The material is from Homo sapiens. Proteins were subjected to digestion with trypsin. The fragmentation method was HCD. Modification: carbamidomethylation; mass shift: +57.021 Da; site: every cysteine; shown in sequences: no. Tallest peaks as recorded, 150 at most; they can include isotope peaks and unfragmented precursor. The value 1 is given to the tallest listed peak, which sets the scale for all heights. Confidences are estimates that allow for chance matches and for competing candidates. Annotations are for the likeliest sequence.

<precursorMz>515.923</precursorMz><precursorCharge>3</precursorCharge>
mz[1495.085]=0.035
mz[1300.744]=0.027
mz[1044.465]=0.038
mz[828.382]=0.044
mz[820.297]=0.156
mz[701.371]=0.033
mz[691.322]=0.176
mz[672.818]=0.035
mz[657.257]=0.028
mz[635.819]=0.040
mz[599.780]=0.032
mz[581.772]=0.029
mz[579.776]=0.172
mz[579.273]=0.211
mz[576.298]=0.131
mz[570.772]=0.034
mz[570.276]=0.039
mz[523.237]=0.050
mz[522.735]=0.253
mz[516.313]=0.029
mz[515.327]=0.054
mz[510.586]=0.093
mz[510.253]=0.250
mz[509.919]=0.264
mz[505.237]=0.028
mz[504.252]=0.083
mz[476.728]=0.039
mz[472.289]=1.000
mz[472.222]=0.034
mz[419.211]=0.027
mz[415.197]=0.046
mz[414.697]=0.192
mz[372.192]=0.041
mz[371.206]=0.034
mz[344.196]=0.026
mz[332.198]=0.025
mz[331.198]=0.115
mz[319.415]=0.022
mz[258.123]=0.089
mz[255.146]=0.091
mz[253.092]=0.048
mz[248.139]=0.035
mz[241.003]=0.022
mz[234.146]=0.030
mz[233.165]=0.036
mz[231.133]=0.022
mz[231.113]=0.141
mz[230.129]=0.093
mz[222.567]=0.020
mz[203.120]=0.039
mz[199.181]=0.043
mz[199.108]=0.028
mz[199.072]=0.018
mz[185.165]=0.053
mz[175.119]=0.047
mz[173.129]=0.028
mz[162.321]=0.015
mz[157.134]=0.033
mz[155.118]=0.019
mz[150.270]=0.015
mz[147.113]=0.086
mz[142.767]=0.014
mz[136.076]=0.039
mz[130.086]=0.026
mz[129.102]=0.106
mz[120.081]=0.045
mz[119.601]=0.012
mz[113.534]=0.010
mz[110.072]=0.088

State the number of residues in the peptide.
Its length is 14 residues.

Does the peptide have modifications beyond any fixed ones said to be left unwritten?
Yes. What should be reported: deamidation on N6.

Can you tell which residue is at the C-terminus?
Lysine, i.e. K.

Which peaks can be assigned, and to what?
147.113	y1
234.146	y2
331.198	y3
576.298	y6
691.322	y7
828.382	y8
414.697	y8++
1044.465	y10
522.735	y10++
579.273	y11++
635.819	y12++
129.102	y1-H2O
130.086	y1-NH3
570.276	y11-H2O++
258.123	b2-H2O
371.206	b3-H2O
372.192	b3-NH3
419.211	b7-H2O++
476.728	b8-H2O++
505.237	b9-H2O++
599.780	b11-NH3++
248.139	a2
509.919	parent-H2O+++
199.108	internal-TP
253.092	internal-N[Deamidated]H
110.072	Imm-H
120.081	Imm-F
332.198	y3 13C
415.197	y8++ 13C
510.253	parent-H2O+++ 13C
510.586	parent-H2O+++ 13C2
523.237	y10++ 13C
579.776	y11++ 13C

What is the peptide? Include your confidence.
QFILTN[Deamidated]HDGSTPSK 0.99

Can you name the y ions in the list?
y1, y2, y3, y6, y7, y8, y10, y11 and y12.